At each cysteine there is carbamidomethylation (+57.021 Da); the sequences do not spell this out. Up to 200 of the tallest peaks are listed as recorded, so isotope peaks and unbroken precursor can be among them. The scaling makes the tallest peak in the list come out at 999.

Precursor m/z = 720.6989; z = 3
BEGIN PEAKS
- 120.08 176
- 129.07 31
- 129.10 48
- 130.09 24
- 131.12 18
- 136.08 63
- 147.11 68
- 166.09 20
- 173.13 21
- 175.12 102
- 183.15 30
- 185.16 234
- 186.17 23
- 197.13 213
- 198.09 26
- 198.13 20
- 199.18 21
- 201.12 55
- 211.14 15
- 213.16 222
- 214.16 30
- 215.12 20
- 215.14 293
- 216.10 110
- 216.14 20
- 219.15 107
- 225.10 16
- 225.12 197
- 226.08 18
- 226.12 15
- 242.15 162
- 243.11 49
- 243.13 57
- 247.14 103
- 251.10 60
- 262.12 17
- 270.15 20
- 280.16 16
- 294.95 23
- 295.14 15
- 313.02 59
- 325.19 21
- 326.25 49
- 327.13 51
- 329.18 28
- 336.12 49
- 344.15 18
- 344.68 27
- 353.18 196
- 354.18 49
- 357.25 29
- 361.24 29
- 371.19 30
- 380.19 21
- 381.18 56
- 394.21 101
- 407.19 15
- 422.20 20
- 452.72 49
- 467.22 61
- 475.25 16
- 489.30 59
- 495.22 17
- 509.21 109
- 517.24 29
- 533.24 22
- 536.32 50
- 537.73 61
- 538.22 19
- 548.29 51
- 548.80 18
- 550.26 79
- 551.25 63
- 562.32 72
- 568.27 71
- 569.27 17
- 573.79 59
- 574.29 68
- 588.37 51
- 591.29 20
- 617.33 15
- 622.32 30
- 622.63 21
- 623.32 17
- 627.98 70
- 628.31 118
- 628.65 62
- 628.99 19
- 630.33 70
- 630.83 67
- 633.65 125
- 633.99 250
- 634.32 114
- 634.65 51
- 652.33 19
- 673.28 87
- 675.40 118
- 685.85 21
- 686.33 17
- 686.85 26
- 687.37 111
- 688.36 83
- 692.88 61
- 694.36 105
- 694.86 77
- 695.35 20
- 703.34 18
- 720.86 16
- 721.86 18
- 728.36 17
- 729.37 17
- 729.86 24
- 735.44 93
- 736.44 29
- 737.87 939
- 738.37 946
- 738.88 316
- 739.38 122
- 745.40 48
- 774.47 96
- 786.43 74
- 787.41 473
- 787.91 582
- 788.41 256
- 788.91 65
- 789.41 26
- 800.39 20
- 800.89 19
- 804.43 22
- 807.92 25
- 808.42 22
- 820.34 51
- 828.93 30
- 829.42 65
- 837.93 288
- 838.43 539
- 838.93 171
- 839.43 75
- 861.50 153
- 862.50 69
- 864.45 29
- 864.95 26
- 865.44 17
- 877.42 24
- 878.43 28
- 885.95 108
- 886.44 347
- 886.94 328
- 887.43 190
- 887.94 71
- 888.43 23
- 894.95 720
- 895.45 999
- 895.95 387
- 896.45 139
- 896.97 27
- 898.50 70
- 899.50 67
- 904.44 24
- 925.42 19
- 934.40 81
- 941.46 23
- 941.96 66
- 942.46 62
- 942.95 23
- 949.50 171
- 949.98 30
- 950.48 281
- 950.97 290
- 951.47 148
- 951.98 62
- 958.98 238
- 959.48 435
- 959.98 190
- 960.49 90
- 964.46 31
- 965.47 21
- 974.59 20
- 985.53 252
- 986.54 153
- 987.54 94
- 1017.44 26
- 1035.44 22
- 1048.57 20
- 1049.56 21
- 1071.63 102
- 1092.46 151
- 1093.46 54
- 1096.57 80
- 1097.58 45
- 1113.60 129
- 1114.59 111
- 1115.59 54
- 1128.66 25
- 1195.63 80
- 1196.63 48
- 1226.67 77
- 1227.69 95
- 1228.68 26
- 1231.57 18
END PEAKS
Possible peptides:
1. ELQNTVSQLLESEGWNRR via the M+1 peak 90%
PTMs: none
Chemical formula: C91H147N29O32
Calculated mass: 2158.0767 Da
Intensity explained: 55%
Protein: tRNA methyltransferase 10 homolog C (TRMT10C, Q7L0Y3)
Protein positions: 219-236
Taxon: Homo sapiens
Order taken from the database: E1-L2, S12-E13, G14-R17
Interpreted peaks: y1 at 175.12; a2 at 215.14; a2 isotope at 216.14; b2-H2O at 225.12; b2-H2O isotope at 226.12; b2 at 243.13; int(SQL) at 329.18; int(QNT) at 344.15; y5²⁺ at 344.68; b3-H2O at 353.18; b3-H2O isotope at 354.18; b3 at 371.19; y7²⁺ at 452.72; b4-H2O at 467.22; y8²⁺ at 517.24; b5-H2O at 568.27; b5-H2O isotope at 569.27; y9²⁺ at 573.79; y9²⁺ isotope at 574.29; y10²⁺ at 630.33; y10²⁺ isotope at 630.83; y11-NH3²⁺ at 685.85; y11²⁺ at 694.36; y11²⁺ isotope at 694.86; y12²⁺ at 737.87; y12²⁺ isotope at 738.37; y12²⁺ 2nd isotope at 738.88; y12²⁺ 3rd isotope at 739.38; y13²⁺ at 787.41; y13²⁺ isotope at 787.91; y13²⁺ 2nd isotope at 788.41; y13²⁺ 3rd isotope at 788.91; y6-NH3 at 800.39; y14-H2O²⁺ at 828.93; y14-NH3²⁺ at 829.42; y14²⁺ at 837.93; y14²⁺ isotope at 838.43; y14²⁺ 2nd isotope at 838.93; y14²⁺ 3rd isotope at 839.43; y15-H2O²⁺ at 885.95; y15-H2O²⁺ isotope at 886.44; y15-H2O²⁺ 2nd isotope at 886.94; y15²⁺ at 894.95; y15²⁺ isotope at 895.45; y15²⁺ 2nd isotope at 895.95; y15²⁺ 3rd isotope at 896.45; y7 at 904.44; y16-H2O²⁺ at 949.98; y16-NH3²⁺ at 950.48; y16²⁺ at 958.98; y16²⁺ isotope at 959.48; y16²⁺ 2nd isotope at 959.98

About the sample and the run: The origin of the sample is Homo sapiens. Digestion was done with trypsin. Fragmentation method: HCD.